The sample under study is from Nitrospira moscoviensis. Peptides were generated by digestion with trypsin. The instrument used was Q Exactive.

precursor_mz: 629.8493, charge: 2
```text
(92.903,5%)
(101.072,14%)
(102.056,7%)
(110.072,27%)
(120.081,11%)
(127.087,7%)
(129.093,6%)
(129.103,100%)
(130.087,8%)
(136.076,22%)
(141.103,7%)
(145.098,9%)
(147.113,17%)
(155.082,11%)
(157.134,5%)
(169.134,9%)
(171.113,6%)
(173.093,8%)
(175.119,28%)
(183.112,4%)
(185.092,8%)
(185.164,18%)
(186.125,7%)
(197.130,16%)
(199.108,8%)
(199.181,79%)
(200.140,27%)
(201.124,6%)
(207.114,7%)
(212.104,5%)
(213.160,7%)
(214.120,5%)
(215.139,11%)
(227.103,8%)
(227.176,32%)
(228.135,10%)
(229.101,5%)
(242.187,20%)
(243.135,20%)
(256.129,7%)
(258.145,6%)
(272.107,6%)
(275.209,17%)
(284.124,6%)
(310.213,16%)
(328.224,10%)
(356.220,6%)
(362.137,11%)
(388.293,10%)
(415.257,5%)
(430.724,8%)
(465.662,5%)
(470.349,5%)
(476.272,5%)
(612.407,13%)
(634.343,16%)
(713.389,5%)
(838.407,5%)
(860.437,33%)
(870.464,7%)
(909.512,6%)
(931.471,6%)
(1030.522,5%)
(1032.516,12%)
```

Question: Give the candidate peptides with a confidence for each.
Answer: LITAPEGTSLEK [0.99]

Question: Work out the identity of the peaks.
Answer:
ion	m/z
imm(E)	102.056
y1-H2O	129.103
y1-NH3	130.087
y1	147.113
a2	199.181
b2	227.176
y2-H2O	258.145
internal-PEG	284.124
b3-H2O	310.213
b3	328.224
y8²⁺	430.724
y4	476.272
y6	634.343
y8	860.437
b9	870.464
y9	931.471
y10	1032.516

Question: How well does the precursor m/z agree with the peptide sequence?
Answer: Compared with the calculated m/z (629.8481), the error amounts to +1.9 ppm.